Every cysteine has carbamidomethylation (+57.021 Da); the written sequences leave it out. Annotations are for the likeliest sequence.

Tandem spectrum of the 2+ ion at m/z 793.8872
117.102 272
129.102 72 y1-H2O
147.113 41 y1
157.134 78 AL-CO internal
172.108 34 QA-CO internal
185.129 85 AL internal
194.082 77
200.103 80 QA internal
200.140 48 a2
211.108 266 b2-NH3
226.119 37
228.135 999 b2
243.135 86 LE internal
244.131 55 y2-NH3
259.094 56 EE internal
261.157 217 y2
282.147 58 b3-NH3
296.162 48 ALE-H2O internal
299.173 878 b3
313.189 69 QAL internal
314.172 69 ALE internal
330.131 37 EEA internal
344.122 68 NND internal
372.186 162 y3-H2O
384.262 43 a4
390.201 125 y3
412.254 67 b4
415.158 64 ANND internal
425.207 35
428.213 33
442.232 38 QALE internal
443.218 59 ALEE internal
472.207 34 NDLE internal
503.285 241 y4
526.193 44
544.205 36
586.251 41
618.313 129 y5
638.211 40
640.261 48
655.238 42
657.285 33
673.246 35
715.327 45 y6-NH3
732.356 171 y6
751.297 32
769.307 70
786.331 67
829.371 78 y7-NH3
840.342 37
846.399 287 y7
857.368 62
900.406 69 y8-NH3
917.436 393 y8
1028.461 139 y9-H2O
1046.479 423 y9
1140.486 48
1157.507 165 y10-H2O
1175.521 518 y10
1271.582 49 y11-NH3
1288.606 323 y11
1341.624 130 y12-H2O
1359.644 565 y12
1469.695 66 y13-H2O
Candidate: VQALEEANNDLENK - 99%
Monoisotopic mass: 1585.7584 Da
Mass error: +0.9 ppm
Backbone bonds with an ion: 12 of 13
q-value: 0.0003
Taxon: Homo sapiens
Observed mass: 1585.760 Da

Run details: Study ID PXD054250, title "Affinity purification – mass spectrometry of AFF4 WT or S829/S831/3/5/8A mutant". The biological material was derived from Homo sapiens. The sample: strain: HEK293T; material: cells; treatment: insulin; dose: 100 nM; time: 30 min; extract: anti-FLAG immunoprecipitation. Digestion protease: trypsin. Data were collected on Orbitrap Fusion Lumos. Peaks come from MaxQuant's processed lists, in which most multiply charged fragments are given as 1+.